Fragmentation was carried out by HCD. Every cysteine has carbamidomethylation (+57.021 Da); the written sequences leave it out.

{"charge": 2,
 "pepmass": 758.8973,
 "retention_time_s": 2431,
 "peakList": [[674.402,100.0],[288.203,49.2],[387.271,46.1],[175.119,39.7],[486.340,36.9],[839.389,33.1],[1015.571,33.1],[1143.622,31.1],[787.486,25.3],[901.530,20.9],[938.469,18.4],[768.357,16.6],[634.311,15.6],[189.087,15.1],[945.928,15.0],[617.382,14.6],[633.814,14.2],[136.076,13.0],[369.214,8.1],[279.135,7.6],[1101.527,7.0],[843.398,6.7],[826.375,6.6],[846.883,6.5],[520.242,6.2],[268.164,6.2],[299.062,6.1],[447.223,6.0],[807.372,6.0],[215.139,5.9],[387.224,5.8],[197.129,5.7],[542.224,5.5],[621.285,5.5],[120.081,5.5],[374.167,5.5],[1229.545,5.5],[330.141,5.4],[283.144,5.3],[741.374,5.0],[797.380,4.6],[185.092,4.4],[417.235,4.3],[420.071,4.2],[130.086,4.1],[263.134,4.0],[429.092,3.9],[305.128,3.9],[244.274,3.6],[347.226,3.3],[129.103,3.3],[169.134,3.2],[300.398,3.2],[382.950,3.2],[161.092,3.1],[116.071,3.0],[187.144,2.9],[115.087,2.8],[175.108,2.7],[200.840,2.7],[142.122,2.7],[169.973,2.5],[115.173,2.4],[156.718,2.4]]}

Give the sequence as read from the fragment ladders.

Converting the precursor at m/z 758.8973 (2+) to neutral mass gives 1515.780 Da.

Start at 19.018 (water plus a proton) and follow the y series from the C-terminus:
y1 175.119: +156.101 = R
y2 288.203: +113.084 = L/I
y3 387.271: +99.068 = V
y4 486.340: +99.069 = V
y5 617.382: +131.042 = M
y6 674.402: +57.020 = G
y7 787.486: +113.084 = L/I
y8 901.530: +114.044 = N
y9 1015.571: +114.041 = N
y10 1143.622: +128.051 = Q
How far from the last y ion to MH+? 373.17 = an unread stretch

b series read N-terminus first; origin at a proton (1.007):
b2 189.087: +188.080 = a mass that would fit G + M, or S + T
b4 374.167: +185.080 = a mass that would fit A + N, or G + Q
b? 843.398: +469.231 = an unread stretch

Putting the steps together: <gap 188.080><gap 185.080>QNNLGMVVLR. This is not a full sequence. Mass does not tell L from I, so L stands for either.

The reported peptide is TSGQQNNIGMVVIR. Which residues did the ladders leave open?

- TS: calculated 188.080, observed 188.080
- GQ: calculated 185.080, observed 185.080
Total: 1515.783 Da calculated, 1515.780 Da from the precursor.

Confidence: 99%
Fragment matches: 674.402 (y6), 288.203 (y2), 387.271 (y3), 175.119 (y1), 486.340 (y4), 1015.571 (y9), 1143.622 (y10), 787.486 (y7), 901.530 (y8), 189.087 (b2), 617.382 (y5), 843.398 (b8), 826.375 (b8-NH3), 374.167 (b4), 161.092 (a2)